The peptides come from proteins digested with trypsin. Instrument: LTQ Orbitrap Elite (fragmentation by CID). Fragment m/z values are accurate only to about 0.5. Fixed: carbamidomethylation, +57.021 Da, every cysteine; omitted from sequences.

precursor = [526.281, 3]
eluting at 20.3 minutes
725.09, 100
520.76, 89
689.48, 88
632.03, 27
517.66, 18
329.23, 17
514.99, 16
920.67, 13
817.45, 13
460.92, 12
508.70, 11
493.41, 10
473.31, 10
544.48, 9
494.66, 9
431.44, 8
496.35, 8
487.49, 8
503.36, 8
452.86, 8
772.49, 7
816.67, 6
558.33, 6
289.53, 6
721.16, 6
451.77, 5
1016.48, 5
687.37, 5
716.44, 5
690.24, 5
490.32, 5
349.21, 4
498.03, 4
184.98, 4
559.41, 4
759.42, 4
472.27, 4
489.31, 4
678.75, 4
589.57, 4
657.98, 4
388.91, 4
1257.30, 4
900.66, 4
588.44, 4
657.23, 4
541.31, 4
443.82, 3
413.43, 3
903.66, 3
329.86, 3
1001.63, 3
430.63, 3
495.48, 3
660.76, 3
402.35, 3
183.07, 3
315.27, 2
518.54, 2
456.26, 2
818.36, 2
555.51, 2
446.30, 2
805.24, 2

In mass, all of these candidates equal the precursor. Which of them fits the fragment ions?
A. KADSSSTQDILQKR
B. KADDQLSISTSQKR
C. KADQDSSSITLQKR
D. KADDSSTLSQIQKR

KADSSSTQDILQKR, choice A. The b and y ion matches total 18 for A, 8 for B, 8 for C and 12 for D.

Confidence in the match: 0.99
Peak assignments: 725.09 = y(13)++; 520.76 = p-H2O+++; 689.48 = y(12)++; 632.03 = y(11)++; 517.66 = b(10)++; 920.67 = b(9); 460.92 = b(9)++; 508.70 = b(10)-H2O++ or b(10)-NH3++; 544.48 = y(4); 431.44 = y(3); 772.49 = y(6); 558.33 = b(6)-H2O; 489.31 = b(5); 900.66 = y(7); 588.44 = y(10)++; 413.43 = y(3)-H2O; 1001.63 = y(8); 402.35 = b(4); 315.27 = b(3)